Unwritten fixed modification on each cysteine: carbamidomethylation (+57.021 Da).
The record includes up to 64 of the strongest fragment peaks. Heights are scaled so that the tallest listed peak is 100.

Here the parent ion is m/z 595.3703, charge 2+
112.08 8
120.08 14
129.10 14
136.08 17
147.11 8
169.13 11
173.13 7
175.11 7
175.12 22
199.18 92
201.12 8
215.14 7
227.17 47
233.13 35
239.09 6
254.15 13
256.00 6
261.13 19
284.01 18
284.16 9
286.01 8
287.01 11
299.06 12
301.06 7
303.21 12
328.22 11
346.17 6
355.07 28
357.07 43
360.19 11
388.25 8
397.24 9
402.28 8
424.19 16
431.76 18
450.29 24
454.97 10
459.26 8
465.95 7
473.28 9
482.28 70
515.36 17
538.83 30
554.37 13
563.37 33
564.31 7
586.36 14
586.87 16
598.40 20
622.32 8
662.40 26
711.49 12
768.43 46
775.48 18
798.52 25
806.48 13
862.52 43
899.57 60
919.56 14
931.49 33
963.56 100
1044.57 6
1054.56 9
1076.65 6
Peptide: LLTSLM(+15.99)LVKR - 99%
Modifications: oxidation on M6; Precursor mass error: -0.3 ppm; Backbone bonds with an ion: 9 of 9; Taxon: Homo sapiens; Observed mass: 1188.726 Da; Order not fixed by the main ion series: none
Annotated peaks: 963.56 -> y8 | 199.18 -> a2 | 482.28 -> y8 2+ | 899.57 -> y8-CH4SO | 227.17 -> b2 | 862.52 -> y7 | 233.13 -> internal-LM(+15.99)-CO | 563.37 -> precursor-CH4SO 2+ | 538.83 -> y9 2+ | 662.40 -> y5 | 798.52 -> y7-CH4SO | 450.29 -> y8-CH4SO 2+ | 175.12 -> y1 | 598.40 -> y5-CH4SO | 261.13 -> internal-LM(+15.99) | 775.48 -> y6 | 431.76 -> y7 2+ | 515.36 -> y4 | 586.87 -> precursor-H2O 2+ isotope | 586.36 -> precursor-H2O 2+ | 303.21 -> y2 | 711.49 -> y6-CH4SO | 360.19 -> internal-M(+15.99)LV | 328.22 -> b3 | 473.28 -> y8-H2O 2+ | 397.24 -> b4-H2O | 388.25 -> y6 2+ | 402.28 -> y3 | 201.12 -> internal-SL | 173.13 -> internal-SL-CO | 215.14 -> internal-LT | 1076.65 -> y9

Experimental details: Sample organism: Homo sapiens. Tandem mass spectra were obtained by HCD.